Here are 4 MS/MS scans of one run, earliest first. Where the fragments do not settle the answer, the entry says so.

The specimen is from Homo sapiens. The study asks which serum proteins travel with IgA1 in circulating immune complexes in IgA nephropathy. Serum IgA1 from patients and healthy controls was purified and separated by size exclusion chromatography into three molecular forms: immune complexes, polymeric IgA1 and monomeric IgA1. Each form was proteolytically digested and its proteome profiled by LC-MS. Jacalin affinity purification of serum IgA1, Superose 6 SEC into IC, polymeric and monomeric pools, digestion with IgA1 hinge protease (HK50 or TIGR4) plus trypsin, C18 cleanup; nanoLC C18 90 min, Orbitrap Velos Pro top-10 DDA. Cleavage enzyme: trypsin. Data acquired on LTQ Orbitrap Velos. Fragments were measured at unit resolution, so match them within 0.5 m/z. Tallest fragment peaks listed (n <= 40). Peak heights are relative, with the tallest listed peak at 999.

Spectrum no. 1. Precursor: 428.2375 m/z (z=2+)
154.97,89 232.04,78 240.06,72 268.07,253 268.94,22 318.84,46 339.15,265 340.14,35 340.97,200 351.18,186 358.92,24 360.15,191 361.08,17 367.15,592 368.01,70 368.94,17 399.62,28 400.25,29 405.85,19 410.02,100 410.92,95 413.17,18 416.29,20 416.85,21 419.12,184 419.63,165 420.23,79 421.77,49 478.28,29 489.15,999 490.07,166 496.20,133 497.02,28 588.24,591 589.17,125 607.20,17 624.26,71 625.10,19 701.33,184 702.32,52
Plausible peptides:
* [Gln->pyro-Glu]-QVGVSLNR (0.30)
* QPLPTSGR (0.10)
The fragments do not clearly separate these candidates.
Matched peaks, taking the likeliest candidate: a3 (240.06); b3 (268.07); a4 (339.15); b4 (367.15); b4 13C (368.01); precursor-H2O++ (419.12); y4 (489.15); y4 13C (490.07); y5 (588.24); y5 13C (589.17)

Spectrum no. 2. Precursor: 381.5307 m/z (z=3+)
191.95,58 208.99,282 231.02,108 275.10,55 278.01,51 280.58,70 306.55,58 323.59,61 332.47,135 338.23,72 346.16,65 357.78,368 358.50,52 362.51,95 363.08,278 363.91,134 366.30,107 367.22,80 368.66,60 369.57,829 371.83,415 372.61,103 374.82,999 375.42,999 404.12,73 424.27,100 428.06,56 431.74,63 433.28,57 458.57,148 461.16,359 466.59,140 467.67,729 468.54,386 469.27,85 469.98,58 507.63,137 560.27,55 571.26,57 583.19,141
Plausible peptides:
* AHSCPSVWKK (0.99)
PTMs: none | Bonds covered: 6 of 9 | Residues whose order the peaks leave open: C4-S6
Matched peaks: b2 (208.99); y3++ (231.02); y2 (275.10); b3-H2O (278.01); y9+++ (357.78); precursor-H2O+++ (375.42); y7++ (424.27); y3 (461.16); y8++ (467.67); y4 (560.27); b6 (583.19)

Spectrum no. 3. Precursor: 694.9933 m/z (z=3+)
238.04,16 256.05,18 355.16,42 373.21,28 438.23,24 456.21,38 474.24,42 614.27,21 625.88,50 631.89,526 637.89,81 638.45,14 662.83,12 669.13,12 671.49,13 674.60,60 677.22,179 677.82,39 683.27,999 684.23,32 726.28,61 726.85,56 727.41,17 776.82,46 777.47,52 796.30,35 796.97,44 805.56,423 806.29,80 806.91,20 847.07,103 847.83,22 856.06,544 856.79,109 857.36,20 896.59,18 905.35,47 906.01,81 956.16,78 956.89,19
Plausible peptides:
* ATTVTGTPCQEWAAQEPHR (0.90)
PTMs: none | Bonds covered: 7 of 18 | Residues whose order the peaks leave open: A1-T2, C9-R19
Matched peaks: b4-H2O (355.16); b4 (373.21); b5-H2O (456.21); b5 (474.24); b7-H2O (614.27); y17+++ (637.89); y11++ (677.82); y12++ (726.28); y13++ (776.82); y14++ (805.56); y15-H2O++ (847.07); y15++ (856.06); y16++ (905.35); y17++ (956.16)

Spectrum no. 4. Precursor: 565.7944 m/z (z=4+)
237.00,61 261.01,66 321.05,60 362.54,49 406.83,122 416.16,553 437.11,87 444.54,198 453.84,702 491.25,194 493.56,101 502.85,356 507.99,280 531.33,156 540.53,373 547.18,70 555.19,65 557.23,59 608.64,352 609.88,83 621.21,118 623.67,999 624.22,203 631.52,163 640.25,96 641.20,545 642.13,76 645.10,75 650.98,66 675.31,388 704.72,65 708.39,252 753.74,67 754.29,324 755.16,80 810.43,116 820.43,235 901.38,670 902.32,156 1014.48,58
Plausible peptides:
* HVAEAICKEQHLFLPFSYK (0.99)
PTMs: none | Bonds covered: 12 of 18 | Residues whose order the peaks leave open: A3-E4, A5-I6, P15-K19
Matched peaks: b2 (237.00); y5++ (321.05); b7++ (362.54); b11+++ (416.16); b4 (437.11); b12+++ (453.84); b9++ (491.25); b13+++ (502.85); y8++ or b5 (507.99); b14+++ (540.53); b10++ (555.19); y15+++ (608.64); b6 (621.21); b11++ (623.67); y10++ (640.25); y5 (641.20); y5 13C (642.13); y17+++ (675.31); y11++ (704.72); y18+++ (708.39); b13++ (753.74); y6 (754.29); y6 13C (755.16); b14++ (810.43); y13++ (820.43); y7 (901.38); y7 13C (902.32); y8 (1014.48)